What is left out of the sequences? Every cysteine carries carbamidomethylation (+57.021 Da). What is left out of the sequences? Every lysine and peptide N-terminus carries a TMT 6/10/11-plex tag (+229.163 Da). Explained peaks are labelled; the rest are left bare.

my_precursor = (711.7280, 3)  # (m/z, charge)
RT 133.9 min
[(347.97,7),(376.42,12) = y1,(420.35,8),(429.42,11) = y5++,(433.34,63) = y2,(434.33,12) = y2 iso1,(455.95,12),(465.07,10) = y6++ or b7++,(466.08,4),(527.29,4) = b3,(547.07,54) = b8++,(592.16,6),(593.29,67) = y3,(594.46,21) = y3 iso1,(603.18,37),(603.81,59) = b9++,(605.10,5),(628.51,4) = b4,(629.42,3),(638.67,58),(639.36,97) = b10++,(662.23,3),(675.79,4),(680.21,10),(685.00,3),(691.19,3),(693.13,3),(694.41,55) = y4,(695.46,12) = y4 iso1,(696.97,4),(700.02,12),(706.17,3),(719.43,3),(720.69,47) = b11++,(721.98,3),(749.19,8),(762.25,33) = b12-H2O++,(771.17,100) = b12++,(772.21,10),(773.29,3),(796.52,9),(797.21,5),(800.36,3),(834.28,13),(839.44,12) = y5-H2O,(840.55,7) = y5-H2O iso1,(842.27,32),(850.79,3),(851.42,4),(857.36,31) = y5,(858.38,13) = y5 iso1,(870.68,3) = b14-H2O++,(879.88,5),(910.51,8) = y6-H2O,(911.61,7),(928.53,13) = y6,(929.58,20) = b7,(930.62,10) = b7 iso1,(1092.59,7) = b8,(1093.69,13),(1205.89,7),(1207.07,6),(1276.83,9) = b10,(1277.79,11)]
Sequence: LALTTAEYLAYTCGK (very high, 99%)
Modifications: only the fixed ones
Calculated mass: 2132.1593 Da
Precursor error: +1.3 ppm
Intensity explained: 71%
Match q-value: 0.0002
Protein: Vacuolar proton pump subunit B (PAPYR_10012, A0ABQ8U8N5)
Species: Paratrimastix pyriformis
Neutral mass: 2132.162 Da
Order not shown by the fragments: L1-L3, T5-E7

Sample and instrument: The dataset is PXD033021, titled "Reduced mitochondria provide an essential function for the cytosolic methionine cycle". Sample from Paratrimastix pyriformis. Conditions of this sample: material: cells; tmt channels: differential centrifugation subcellular fractions (LOPIT). Proteins were subjected to digestion with trypsin. Acquisition details: instrument Orbitrap Fusion, fragmentation CID. MS2 resolution: low (0.5 m/z tolerance).